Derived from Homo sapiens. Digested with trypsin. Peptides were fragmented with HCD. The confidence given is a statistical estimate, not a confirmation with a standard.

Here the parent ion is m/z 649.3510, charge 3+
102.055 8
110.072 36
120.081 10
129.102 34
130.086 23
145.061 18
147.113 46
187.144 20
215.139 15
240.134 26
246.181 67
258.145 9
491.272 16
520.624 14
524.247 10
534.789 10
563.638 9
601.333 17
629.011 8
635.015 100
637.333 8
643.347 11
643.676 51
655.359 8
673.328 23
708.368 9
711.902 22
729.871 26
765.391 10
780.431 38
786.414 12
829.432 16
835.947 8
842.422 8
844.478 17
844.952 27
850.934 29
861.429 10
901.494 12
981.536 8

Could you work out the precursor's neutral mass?
Result 1945.031 Da; calc: (m/z − 1.00728) × 3.

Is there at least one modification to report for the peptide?
Yes. Modification list: carbamylation on the N-terminus.

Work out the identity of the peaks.
147.113 y1
246.181 y2
844.478 y7
981.536 y8
491.272 y8^2
534.789 y9^2
655.359 y11^2
711.902 y12^2
780.431 y13^2
520.624 y13^3
844.952 y14^2
563.638 y14^3
901.494 y15^2
601.333 y15^3
145.061 b1
258.145 b2
524.247 b4
637.333 b5
765.391 b6
673.328 b11^2
729.871 b12^2
786.414 b13^2
850.934 b14^2
129.102 y1-18
130.086 y1-17
835.947 y14-18^2
240.134 b2-18
842.422 b14-17^2
643.347 precursor-18^3
643.676 precursor-17^3
102.055 immonium E
110.072 immonium H

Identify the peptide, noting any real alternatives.
[+43.0058]-TLEHLQLSHDQLLEVK
Match probability: 0.99
Close rivals: none